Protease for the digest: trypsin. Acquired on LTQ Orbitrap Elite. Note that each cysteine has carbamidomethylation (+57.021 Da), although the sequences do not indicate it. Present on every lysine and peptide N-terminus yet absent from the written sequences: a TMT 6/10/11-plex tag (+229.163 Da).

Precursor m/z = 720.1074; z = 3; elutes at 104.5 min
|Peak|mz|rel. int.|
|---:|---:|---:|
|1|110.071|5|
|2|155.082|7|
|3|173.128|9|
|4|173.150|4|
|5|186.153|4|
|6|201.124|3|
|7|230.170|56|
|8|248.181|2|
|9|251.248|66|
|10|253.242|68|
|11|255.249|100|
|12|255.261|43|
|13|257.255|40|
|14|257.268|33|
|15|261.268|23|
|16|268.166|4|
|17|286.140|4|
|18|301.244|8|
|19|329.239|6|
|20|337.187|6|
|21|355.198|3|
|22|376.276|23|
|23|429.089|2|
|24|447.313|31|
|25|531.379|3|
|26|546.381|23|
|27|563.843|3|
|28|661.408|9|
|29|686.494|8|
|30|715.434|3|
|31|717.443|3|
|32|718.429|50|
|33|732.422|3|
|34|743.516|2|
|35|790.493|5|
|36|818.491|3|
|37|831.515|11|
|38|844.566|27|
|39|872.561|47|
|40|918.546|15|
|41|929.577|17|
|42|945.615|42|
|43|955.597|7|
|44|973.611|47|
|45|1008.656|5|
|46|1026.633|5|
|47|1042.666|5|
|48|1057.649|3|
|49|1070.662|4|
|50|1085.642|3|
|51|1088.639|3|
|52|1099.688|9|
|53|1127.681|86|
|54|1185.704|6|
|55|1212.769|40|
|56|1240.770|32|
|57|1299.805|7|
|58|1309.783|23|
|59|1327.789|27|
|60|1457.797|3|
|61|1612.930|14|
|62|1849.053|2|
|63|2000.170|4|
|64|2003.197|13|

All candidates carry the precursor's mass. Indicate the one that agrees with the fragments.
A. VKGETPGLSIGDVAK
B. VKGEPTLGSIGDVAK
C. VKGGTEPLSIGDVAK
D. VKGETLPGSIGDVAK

Choose A, VKGETPGLSIGDVAK. Matched fragment ions of the b and y series: 18 for A, 16 for B, 14 for C and 16 for D.

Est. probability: 99%
Interpreted peaks:
155.082	PG internal
173.128	LS-CO internal
201.124	LS internal
230.170	cleaved tag
268.166	PGL internal
286.140	IGD internal
301.244	a1
329.239	b1
355.198	PGLS internal
376.276	y1
447.313	y2
546.381	y3
661.408	y4
686.494	b2
718.429	y5
743.516	b3
831.515	y6
844.566	a4
872.561	b4
918.546	y7
945.615	a5
955.597	b5-H2O
973.611	b5
1042.666	a6
1070.662	b6
1099.688	a7
1127.681	b7
1185.704	y10
1212.769	a8
1240.770	b8
1299.805	a9
1309.783	b9-H2O
1327.789	b9
1612.930	b12